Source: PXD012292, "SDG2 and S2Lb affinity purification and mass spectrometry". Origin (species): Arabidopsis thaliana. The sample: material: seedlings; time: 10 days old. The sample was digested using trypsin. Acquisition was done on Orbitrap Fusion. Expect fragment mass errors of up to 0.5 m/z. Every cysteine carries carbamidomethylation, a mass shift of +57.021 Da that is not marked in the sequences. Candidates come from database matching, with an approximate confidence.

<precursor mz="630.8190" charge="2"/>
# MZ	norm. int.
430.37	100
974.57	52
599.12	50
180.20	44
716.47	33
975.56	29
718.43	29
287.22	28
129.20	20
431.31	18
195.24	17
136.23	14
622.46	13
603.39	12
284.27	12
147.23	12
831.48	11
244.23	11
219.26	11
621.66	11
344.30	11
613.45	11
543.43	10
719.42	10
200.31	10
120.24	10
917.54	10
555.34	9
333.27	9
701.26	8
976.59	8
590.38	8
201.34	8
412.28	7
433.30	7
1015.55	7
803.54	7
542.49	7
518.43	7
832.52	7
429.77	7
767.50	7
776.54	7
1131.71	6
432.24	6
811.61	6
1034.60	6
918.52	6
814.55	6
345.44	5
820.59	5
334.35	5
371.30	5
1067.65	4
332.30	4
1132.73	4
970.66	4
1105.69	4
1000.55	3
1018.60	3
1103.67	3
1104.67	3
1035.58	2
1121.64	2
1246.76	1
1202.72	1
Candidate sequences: {"(+42.01)-IMGPNYIPGEK": "likely, 75%", "anything else": "long shot, 25%"}
Precursor neutral mass: 1259.623 Da
Ions assigned: 129.20 y1-H2O; 136.23 immonium Y; 147.23 y1; 287.22 b2; 333.27 y3; 344.30 b3; 412.28 y4-H2O; 430.37 y4; 431.31 y4+i; 543.43 y5; 555.34 b5; 718.43 b6; 719.42 b6+i; 814.55 b7-NH3; 820.59 y7; 831.48 b7; 832.52 b7+i; 917.54 y8; 918.52 y8+i; 974.57 y9; 975.56 y9+i; 1105.69 y10